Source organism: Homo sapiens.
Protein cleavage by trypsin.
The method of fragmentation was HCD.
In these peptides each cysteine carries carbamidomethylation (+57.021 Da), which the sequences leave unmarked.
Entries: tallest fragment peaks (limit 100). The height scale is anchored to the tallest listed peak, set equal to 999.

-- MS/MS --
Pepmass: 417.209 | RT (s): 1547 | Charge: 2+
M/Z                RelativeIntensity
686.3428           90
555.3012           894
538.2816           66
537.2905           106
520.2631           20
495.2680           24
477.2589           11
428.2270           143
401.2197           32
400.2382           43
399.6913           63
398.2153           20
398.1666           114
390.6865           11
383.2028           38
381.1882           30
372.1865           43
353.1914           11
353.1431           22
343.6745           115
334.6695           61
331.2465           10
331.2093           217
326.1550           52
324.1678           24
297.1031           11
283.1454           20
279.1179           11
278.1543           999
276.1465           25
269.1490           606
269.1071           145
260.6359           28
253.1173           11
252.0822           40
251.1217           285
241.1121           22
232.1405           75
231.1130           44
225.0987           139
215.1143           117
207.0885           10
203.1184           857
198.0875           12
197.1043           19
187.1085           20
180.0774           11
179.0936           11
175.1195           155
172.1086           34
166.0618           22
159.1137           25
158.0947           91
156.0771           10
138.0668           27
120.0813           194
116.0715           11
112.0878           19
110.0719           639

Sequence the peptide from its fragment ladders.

The precursor at m/z 417.209 with charge 2+ has a neutral mass of 832.403 Da.

y ions, from the C-terminus, starting at water plus a proton (19.018):
y1 175.1195: +156.1017 = R
y2 232.1405: +57.0210 = G
y3 331.2093: +99.0688 = V
y5 555.3012: +224.0919 = a mass that would fit H + S
y6 686.3428: +131.0416 = M
From the last y ion to the intact peptide (MH+): 147.07 = F

Putting the steps together: FM<224.0919>VGR. This is not a full sequence.

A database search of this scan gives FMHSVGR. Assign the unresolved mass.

224.0919 = HS (calculated 224.091)
Its calculated mass is 832.401 Da, and the precursor gives 832.403.

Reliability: high, 98%
Peak assignments: immonium H 110.0719, immonium R-NH3 112.0878, immonium F 120.0813, y1-NH3 158.0947, internal-SV-CO 159.1137, y1 175.1195, internal-SV 187.1085, internal-HS-CO 197.1043, internal-HS-H2O 207.0885, y2-NH3 215.1143, internal-HS 225.0987, y2 232.1405, internal-MH-CO 241.1121, a2 251.1217, internal-MH 269.1071, y5-H2O^2 269.1490, y5^2 278.1543, b2 279.1179, internal-HSV 324.1678, y3 331.2093, y6-H2O^2 334.6695, y6^2 343.6745, internal-HSVG 381.1882, b3-H2O 398.1666, y4-NH3 401.2197, y5-H2O 537.2905, y5 555.3012, y6 686.3428